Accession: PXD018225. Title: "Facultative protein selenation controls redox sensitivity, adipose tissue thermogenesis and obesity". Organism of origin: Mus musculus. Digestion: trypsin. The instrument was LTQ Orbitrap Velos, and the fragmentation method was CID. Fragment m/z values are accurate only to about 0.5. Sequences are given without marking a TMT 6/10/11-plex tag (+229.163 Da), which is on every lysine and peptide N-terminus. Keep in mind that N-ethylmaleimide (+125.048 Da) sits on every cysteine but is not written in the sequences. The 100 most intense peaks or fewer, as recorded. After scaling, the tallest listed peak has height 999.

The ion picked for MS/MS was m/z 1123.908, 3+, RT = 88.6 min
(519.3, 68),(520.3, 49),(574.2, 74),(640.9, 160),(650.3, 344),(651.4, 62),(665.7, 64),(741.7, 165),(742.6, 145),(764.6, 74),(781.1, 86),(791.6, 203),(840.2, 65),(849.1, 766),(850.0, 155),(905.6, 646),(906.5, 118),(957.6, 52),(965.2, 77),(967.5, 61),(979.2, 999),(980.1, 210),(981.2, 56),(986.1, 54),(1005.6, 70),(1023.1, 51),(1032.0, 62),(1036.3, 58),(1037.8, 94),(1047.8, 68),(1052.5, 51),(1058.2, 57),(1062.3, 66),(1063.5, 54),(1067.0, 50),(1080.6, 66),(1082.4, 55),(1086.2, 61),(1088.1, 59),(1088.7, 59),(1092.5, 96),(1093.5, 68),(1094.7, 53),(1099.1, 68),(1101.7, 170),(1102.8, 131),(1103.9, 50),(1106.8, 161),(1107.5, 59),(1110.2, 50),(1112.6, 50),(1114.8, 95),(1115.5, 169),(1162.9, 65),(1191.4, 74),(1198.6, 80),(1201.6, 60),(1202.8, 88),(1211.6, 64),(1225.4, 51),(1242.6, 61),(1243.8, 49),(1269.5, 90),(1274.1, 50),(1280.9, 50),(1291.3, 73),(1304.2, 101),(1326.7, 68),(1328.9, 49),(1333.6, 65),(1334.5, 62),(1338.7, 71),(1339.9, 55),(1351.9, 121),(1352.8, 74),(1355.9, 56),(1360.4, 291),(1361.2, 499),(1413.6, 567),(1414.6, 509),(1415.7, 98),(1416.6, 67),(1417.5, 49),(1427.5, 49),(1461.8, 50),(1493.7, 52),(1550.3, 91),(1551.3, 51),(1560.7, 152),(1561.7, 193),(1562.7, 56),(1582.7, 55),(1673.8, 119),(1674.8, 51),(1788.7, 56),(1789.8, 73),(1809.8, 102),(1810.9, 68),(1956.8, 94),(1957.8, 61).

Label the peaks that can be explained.
b5++ = 519.3, b7++ = 640.9, y6+ = 650.3, y6+ 13C = 651.4, b9++ = 741.7, y14++ = 781.1, b10++ = 791.6, b11++ = 849.1, b12++ = 905.6, y9+ = 967.5, b13++ = 979.2, y11-H2O+ = 1211.6, b20++ = 1360.4, y13+ = 1413.6, y13+ 13C = 1414.6, b24++ = 1550.3, y14+ = 1560.7, y15+ = 1673.8, y15+ 13C = 1674.8, b12+ = 1809.8, b12+ 13C = 1810.9

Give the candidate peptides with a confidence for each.
KTSFDQDSDVDIFPSDFTSEPPALPR
Match confidence: 99%
Other contenders: none

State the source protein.
DNA topoisomerase 2-beta (Top2b, Q64511), residues 1561 to 1586.

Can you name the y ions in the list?
y6, y9, y13, y14 and y15.

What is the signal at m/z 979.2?
Peak at m/z 979.2, assigned b13++: the first 13 residues (KTSFDQDSDVDIF), charge 2+.